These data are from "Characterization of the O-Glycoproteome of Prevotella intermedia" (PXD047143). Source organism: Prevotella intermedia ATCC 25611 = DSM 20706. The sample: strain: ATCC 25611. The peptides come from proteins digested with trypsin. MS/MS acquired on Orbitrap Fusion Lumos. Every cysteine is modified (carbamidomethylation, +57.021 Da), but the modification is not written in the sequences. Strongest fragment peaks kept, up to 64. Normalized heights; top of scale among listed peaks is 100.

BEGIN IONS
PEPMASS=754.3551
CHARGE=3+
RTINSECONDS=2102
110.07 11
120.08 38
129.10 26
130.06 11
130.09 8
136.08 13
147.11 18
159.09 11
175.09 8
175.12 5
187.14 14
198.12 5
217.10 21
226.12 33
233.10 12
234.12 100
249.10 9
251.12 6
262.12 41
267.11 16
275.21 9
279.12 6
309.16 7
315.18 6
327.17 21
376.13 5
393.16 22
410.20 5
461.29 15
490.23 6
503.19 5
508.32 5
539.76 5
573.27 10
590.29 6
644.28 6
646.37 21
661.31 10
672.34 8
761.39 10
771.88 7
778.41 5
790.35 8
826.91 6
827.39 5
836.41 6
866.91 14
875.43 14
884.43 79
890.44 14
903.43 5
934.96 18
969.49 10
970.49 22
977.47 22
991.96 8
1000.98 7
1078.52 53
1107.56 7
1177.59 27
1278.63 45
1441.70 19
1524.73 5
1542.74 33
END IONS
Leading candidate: NFMTPQTYTVTSEDGQWKK
Estimated confidence: 99%
Next best: nothing close
Mods: none
Monoisotopic mass: 2260.0470 Da
Error: -1.6 ppm
Backbone bonds with an ion: 15 of 18
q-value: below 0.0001
Precursor neutral mass: 2260.043 Da
Order not shown by the fragments: N1-F2, P5-Q6, G15-Q16
Ions assigned: {"Imm-F": 120.08, "y1-H2O": 129.10, "y1-NH3": 130.09, "Imm-Y": 136.08, "y1": 147.11, "Imm-W": 159.09, "PQ-CO internal": 198.12, "PQ internal": 226.12, "MT internal": 233.10, "a2": 234.12, "FM-CO internal": 251.12, "b2": 262.12, "y2": 275.21, "FM internal": 279.12, "TPQ-H2O internal": 309.16, "WK internal": 315.18, "TPQ internal": 327.17, "b3-NH3": 376.13, "b3": 393.16, "y3": 461.29, "PQTY internal": 490.23, "y9^2+": 539.76, "y5": 646.37, "y6": 761.39, "y13^2+": 771.88, "y14-NH3^2+": 827.39, "y15-H2O^2+": 875.43, "y15^2+": 884.43, "y7": 890.44, "y16^2+": 934.96, "y8": 977.47, "y17-NH3^2+": 991.96, "y9": 1078.52, "y10": 1177.59, "y11": 1278.63, "y12": 1441.70, "y13-H2O": 1524.73, "y13": 1542.74}